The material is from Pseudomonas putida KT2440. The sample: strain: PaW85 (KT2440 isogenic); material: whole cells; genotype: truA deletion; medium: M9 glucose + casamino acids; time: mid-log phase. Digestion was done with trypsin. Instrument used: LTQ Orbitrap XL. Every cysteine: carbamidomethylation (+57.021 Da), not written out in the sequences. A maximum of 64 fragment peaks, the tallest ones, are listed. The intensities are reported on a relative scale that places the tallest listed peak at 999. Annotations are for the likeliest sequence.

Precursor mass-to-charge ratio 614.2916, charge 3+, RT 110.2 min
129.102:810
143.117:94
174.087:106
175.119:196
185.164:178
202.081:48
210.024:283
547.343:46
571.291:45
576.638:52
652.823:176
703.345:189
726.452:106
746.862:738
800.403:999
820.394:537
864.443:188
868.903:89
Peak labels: 174.087 a2+; 175.119 y1+; 202.081 b2+; 652.823 y11++; 703.345 y12++; 746.862 y13++; 820.394 y14++
Top candidate: NSFSTGIELSREESER
Certainty: 90%
Formula: C75H121N23O31
Theoretical neutral mass: 1839.8599 Da
Precursor mass error: -3.8 ppm
Backbone bonds with an ion: 5 of 15
Neutral mass: 1839.853 Da
Order not shown by the fragments: N1-S2, G6-E15